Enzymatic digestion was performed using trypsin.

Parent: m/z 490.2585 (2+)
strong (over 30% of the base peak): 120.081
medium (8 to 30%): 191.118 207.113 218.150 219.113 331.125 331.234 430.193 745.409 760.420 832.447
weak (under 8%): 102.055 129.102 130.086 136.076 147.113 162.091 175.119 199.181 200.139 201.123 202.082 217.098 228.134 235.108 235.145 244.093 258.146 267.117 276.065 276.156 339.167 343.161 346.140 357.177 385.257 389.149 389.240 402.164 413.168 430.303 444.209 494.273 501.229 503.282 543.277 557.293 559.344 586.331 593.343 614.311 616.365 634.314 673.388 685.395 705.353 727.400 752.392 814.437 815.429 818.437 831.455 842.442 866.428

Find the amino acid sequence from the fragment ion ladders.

Since the precursor at m/z 490.2585 has charge 2+, its neutral mass is 978.502 Da.

y ions read from the C-terminal end; the starting point is water plus a proton (19.018):
y1 147.113: +128.095 = K
y2 276.156: +129.043 = E
y3 389.240: +113.084 = L/I
y4 503.282: +114.042 = N
y5 616.365: +113.083 = L/I
y6 745.409: +129.044 = E
y7 832.447: +87.038 = S
Intact peptide (MH+) less the final y ion: 147.06 = F

It matches FSEINIEK, which is 978.502 Da by calculation. The masses do not tell L from I, so that choice is not read from the ladders.

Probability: 99%
Ion assignments:
- imm. F, 120.081
- y(7), 832.447
- y(6), 745.409
- a(2), 207.113
- y(1), 147.113
- y(4), 503.282
- y(5), 616.365
- y(1)-H2O, 129.102
- int(EIN), 357.177
- y(2), 276.156
- int(SEIN), 444.209
- int(IN), 228.134
- y(3), 389.240
- y(1)-NH3, 130.086
- y(7)-H2O, 814.437
- y(2)-H2O, 258.146
- int(IN-CO), 200.139
- b(2), 235.108
- b(2)-H2O, 217.098
- b(3)-H2O, 346.140
- imm. E, 102.055
- int(EIN-H2O), 339.167
- y(6)-H2O, 727.400